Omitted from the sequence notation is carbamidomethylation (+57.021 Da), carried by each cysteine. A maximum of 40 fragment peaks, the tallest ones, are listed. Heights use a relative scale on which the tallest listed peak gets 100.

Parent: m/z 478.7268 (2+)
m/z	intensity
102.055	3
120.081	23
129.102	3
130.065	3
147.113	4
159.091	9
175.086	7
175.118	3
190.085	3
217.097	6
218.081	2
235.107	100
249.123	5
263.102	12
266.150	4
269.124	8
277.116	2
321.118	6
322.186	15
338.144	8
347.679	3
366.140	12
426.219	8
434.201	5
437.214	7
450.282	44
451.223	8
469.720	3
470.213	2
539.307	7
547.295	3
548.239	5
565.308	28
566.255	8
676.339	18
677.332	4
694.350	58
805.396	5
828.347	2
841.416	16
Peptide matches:
* DFEDFRK [99%]
Modifications: none; Calculated mass: 955.4399 Da; Mass error: -0.9 ppm; Bond coverage: 5 of 6; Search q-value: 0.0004; Measured neutral mass: 955.439 Da; Order not shown by the fragments: F5-R6
Fragment ions:
235.11,a2
694.35,y5
450.28,y3
565.31,y4
120.08,imm F
676.34,y5-H2O
841.42,y6
263.10,b2
249.12,int. FE-CO
147.11,y1
347.68,y5 2+
547.30,y4-H2O
469.72,precursor-H2O 2+
102.06,imm E
129.10,y1-H2O
470.21,precursor-NH3 2+
277.12,int. FE

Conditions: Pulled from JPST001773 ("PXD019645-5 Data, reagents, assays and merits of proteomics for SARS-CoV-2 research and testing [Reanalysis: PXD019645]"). Proteins were digested with trypsin. The data come from Orbitrap Fusion Lumos.